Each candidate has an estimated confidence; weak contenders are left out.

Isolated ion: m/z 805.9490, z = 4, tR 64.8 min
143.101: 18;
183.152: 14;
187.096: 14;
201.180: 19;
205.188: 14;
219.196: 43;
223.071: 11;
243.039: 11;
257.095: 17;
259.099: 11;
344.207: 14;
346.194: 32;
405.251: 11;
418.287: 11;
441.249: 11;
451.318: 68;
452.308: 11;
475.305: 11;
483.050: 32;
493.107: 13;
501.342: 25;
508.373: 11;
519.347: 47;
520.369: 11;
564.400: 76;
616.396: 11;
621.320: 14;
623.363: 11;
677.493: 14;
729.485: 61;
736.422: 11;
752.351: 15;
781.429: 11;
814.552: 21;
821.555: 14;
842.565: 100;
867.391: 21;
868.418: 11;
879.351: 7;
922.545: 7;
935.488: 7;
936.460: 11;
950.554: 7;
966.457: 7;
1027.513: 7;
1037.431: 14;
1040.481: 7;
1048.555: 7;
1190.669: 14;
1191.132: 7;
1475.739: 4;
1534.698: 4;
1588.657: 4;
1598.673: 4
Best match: (itraq8)-LTPLLPPPLTDMDSTLDSSTGSLLK(itraq8) [strong]
PTMs: an iTRAQ 8-plex tag on the N-terminus and an iTRAQ 8-plex tag on K25
Formula: C129[13C]14H242N32[15N]2O46S
Bonds covered: 8 of 24
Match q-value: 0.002
Labelled peaks:
143.101: 18 (?);
183.152: 14 (?);
187.096: 14 (?);
201.180: 19 (?);
205.188: 14 (?);
219.196: 43 (?);
223.071: 11 (?);
243.039: 11 (?);
257.095: 17 (?);
259.099: 11 (?);
344.207: 14 (?);
346.194: 32 (?);
405.251: 11 (int(LPPP));
418.287: 11 (?);
441.249: 11 (?);
451.318: 68 (y(1));
452.308: 11 (?);
475.305: 11 (?);
483.050: 32 (?);
493.107: 13 (?);
501.342: 25 (b(2)-H2O);
508.373: 11 (?);
519.347: 47 (b(2));
520.369: 11 (?);
564.400: 76 (y(2));
616.396: 11 (b(3));
621.320: 14 (?);
623.363: 11 (?);
677.493: 14 (y(3));
729.485: 61 (b(4));
736.422: 11 (?);
752.351: 15 (?);
781.429: 11 (?);
814.552: 21 (?);
821.555: 14 (y(5));
842.565: 100 (b(5));
867.391: 21 (?);
868.418: 11 (?);
879.351: 7 (?);
922.545: 7 (?);
935.488: 7 (?);
936.460: 11 (?);
950.554: 7 (?);
966.457: 7 (?);
1027.513: 7 (?);
1037.431: 14 (?);
1040.481: 7 (?);
1048.555: 7 (?);
1190.669: 14 (?);
1191.132: 7 (?);
1475.739: 4 (?);
1534.698: 4 (?);
1588.657: 4 (?);
1598.673: 4 (?)

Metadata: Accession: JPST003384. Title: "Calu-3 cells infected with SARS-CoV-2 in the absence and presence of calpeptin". Taxonomy: Homo sapiens. Peptides were generated by digestion with trypsin. Data acquired on TripleTOF 5600.